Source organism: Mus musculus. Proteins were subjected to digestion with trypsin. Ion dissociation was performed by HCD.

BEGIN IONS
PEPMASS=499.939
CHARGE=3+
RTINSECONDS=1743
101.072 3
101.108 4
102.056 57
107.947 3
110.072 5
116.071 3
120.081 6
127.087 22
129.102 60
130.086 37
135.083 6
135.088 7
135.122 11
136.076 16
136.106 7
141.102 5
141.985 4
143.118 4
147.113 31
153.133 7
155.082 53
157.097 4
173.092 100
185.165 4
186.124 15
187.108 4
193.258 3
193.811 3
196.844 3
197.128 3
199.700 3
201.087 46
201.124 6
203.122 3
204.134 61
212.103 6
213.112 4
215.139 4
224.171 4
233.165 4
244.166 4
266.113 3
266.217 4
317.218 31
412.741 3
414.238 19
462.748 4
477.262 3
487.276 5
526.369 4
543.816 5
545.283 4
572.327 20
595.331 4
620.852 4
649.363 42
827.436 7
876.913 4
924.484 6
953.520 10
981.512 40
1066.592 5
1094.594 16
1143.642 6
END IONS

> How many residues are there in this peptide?
It contains 15 residues.

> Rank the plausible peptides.
AEGPGLNRTGVELGK
ID confidence: 99%

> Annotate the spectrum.
mz,ion
101.108,immonium K
102.056,immonium E
127.087,internal-GP-CO
129.102,y1-H2O
130.086,y1-NH3
147.113,y1
155.082,internal-GP
157.097,internal-GV
173.092,a2
186.124,y2-H2O
187.108,y2-NH3
201.087,b2
204.134,y2
212.103,internal-GPG
317.218,y3
414.238,y12(3+)
487.276,y9(2+)
543.816,y10(2+)
572.327,y11(2+)
620.852,y12(2+)
649.363,y13(2+)
1143.642,y11